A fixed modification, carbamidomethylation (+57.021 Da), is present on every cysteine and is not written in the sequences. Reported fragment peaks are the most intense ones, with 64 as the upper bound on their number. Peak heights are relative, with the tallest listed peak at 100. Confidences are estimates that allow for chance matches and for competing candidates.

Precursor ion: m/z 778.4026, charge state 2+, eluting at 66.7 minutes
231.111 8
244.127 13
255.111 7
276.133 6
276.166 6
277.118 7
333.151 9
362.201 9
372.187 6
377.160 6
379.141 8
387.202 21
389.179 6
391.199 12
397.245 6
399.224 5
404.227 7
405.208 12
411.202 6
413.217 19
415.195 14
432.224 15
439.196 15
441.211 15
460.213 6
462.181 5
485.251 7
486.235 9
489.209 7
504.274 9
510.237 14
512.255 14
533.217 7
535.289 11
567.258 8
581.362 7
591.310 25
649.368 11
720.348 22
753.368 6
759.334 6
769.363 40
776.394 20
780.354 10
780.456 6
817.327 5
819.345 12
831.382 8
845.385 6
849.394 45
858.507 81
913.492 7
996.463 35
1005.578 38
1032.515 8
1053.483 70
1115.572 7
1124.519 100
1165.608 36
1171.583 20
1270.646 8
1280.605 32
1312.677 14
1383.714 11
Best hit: TAAFCFPIISGIMK (prob. 90%)
Modified residues: only the fixed ones; Precursor mass error: -2.1 ppm; Explained intensity: 23%; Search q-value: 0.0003; Residues the ladder does not order: T1-A2, P7-I9, S10-K14
Annotated peaks: 244.127 = b3+, 379.141 = int(AFC), 391.199 = b4+, 533.217 = b5-H2O+, 535.289 = y5+, 581.362 = int(PIISGI), 858.507 = y8+, 1005.578 = y9+, 1165.608 = y10+, 1312.677 = y11+, 1383.714 = y12+
Probably mixed in: QFGVAGFEESVETR (2+), giving 276.133 = b2+, 276.166 = y2+, 405.208 = y3+, 432.224 = b4+, 504.274 = y4+, 591.310 = y5+, 720.348 = y6+, 849.394 = y7+, 996.463 = y8+, 1053.483 = y9+, 1124.519 = y10+, 1280.605 = y12+

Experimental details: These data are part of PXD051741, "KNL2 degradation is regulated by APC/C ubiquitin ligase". The sample comes from Arabidopsis thaliana. Recorded for this sample: extract: IgG bead affinity purification, in-gel tryptic digest. Proteins were subjected to digestion with trypsin. Measurements were performed with maXis as the instrument.